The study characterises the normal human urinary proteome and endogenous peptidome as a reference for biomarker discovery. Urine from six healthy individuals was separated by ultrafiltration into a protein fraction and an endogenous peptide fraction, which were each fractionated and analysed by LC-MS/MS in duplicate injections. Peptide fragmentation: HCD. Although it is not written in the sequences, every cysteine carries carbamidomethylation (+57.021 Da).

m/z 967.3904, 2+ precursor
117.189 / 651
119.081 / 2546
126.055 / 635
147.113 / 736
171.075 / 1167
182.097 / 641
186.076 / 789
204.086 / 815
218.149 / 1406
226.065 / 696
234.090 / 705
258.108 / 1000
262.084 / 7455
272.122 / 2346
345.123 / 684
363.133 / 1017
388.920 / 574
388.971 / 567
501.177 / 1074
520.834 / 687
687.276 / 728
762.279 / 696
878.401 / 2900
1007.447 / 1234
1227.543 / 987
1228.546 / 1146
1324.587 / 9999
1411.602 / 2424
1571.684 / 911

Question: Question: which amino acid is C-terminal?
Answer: Lysine, symbol K.

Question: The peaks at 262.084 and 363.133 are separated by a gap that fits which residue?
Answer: With a residue mass of 101.048, threonine (T) matches the gap of 101.049.

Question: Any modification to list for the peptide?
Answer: Modifications to report: none.

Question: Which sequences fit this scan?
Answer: TCTCSPGYEGSNCELAK
Posterior probability: 0.99
Next best: nothing close

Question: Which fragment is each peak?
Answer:
147.113  y1
218.149  y2
234.090  a2
262.084  b2
345.123  b3-H2O
363.133  b3
878.401  y8
1007.447  y9
1227.543  y11
1228.546  y11 isotope
1324.587  y12
1411.602  y13

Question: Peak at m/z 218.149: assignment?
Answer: m/z 218.149 represents y2, namely the last 2 residues (AK), charge 1+.

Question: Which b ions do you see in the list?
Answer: b2 and b3.

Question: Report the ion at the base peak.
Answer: m/z 1324.587 corresponds to y12, i.e. the last 12 residues (PGYEGSNCELAK), charge 1+.